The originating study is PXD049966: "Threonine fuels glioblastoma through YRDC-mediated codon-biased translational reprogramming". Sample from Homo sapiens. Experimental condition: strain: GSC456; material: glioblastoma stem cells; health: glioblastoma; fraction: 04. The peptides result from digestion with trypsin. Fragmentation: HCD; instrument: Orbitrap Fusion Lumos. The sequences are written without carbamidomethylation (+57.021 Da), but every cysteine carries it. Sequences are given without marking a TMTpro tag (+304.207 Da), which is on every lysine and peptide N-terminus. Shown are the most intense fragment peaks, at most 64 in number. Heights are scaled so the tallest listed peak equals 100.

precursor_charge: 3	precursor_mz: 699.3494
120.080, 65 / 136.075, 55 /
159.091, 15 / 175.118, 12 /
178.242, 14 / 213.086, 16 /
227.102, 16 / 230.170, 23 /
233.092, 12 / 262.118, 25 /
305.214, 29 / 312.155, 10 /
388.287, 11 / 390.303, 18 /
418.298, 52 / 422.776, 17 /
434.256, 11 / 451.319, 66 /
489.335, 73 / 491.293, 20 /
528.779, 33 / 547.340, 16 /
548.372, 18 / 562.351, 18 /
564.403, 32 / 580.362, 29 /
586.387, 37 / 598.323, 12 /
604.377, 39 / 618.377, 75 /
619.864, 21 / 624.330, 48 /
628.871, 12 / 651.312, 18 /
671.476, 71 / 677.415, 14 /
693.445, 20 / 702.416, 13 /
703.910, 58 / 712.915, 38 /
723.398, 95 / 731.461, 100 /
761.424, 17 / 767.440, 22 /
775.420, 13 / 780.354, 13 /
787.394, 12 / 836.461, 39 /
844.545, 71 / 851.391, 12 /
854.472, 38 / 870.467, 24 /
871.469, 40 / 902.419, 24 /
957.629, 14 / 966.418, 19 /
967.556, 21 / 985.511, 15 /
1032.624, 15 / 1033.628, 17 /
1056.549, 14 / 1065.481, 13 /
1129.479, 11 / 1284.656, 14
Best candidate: WLYSLYDAETLM(+15.99)DR, secure, 99%
Modifications: oxidation on M12
Chemical formula: C89[13C]7H143N19[15N]2O29S
Explained intensity: 22%
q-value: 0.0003
Protein: Protein cereblon (CRBN, Q96SW2)
Location: 243-256
Taxon: Homo sapiens
Neutral mass: 2095.026 Da
Residues whose order the peaks leave open: T10-D13
Annotation:
  175.118 y1 +R
  651.312 y5
  780.354 y6 +E
  851.391 y7 +A
  966.418 y8 +D
  1129.479 y9 +Y
  491.293 b1 +W
  604.377 b2 +L
  767.440 b3 +Y
  854.472 b4 +S
  967.556 b5 +L
  787.394 y7-CH4SO
  902.419 y8-CH4SO
  1065.481 y9-CH4SO
  836.461 b4-H2O
  136.075 Y immonium
  159.091 W immonium
  305.214 intact tag